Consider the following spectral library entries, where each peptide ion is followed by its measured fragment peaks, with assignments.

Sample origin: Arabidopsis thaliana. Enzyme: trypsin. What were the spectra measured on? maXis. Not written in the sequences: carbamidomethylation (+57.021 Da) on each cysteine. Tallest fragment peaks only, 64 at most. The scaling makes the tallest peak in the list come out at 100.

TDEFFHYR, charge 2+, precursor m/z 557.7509
mass=215.139, height=8
mass=217.083, height=58 <b2>
mass=231.112, height=8
mass=233.167, height=18
mass=239.176, height=5
mass=241.085, height=6
mass=243.134, height=5
mass=245.076, height=25 <internal DE>
mass=249.123, height=15 <internal EF-28>
mass=256.138, height=5
mass=257.139, height=12 <internal FH-28>
mass=261.158, height=14
mass=267.151, height=10
mass=268.108, height=7
mass=273.133, height=18 <internal HY-28>
mass=277.117, height=7 <internal EF>
mass=279.140, height=5
mass=285.134, height=33 <internal FH>
mass=295.166, height=6
mass=301.128, height=16 <internal HY>
mass=311.656, height=7 <y4^2+>
mass=315.164, height=5
mass=318.160, height=6
mass=321.152, height=10 <y2-17>
mass=328.114, height=18 <b3-18>
mass=338.182, height=65 <y2>
mass=346.125, height=34 <b3>
mass=356.218, height=12
mass=358.205, height=12
mass=359.142, height=5
mass=385.690, height=7
mass=392.143, height=13 <internal DEF>
mass=406.166, height=8
mass=411.164, height=7
mass=414.196, height=8
mass=423.179, height=8
mass=432.201, height=26 <internal FFH>
mass=440.709, height=10 <y6-18^2+>
mass=441.187, height=9
mass=447.170, height=5
mass=448.196, height=6 <internal FHY>
mass=458.216, height=30 <y3-17>
mass=460.203, height=5
mass=465.198, height=6
mass=475.242, height=81 <y3>
mass=493.295, height=5
mass=511.254, height=5
mass=516.242, height=7
mass=527.293, height=5
mass=543.233, height=11
mass=561.244, height=7 <internal EFFH>
mass=587.276, height=6
mass=605.286, height=17 <y4-17>
mass=622.308, height=68 <y4>
mass=676.267, height=7
mass=723.323, height=5
mass=724.319, height=7
mass=769.379, height=100 <y5>
mass=863.377, height=7
mass=880.410, height=13 <y6-18>
mass=888.522, height=6
mass=898.419, height=51 <y6>
mass=996.419, height=9 <y7-17>
mass=1013.450, height=37 <y7>
Assignment confidence: 0.99